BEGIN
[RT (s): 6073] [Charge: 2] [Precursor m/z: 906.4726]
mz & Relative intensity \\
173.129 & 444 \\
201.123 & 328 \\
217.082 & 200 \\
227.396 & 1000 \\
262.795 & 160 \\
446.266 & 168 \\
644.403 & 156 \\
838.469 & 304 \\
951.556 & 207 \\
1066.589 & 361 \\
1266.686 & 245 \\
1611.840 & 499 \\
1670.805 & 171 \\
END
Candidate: TVSEETVDLGHVVDAIK 90%
Modifications: none
Theoretical neutral mass: 1810.9313 Da
Intensity explained: 69%
Bond coverage: 7 of 16
Protein's organism: Streptococcus pneumoniae
Observed mass: 1810.931 Da
Order not shown by the fragments: T1-V2, S3-E5, T6-V7, G10-H11, D14-K17
What each peak is:
a2 173.129
b2 201.123
SE internal 217.082
y4 446.266
y6 644.403
y8 838.469
y9 951.556
y10 1066.589
y12 1266.686
y15 1611.840

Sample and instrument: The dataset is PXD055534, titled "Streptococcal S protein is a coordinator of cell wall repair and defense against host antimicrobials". The sample originates from Streptococcus pneumoniae D39. Experimental condition: strain: D39; material: cell lysate; medium: C+Y medium; time: exponential phase (OD600 0.2); extract: GFP-Trap pull-down. Proteins were proteolysed with trypsin. Instrument = Orbitrap Exploris 480.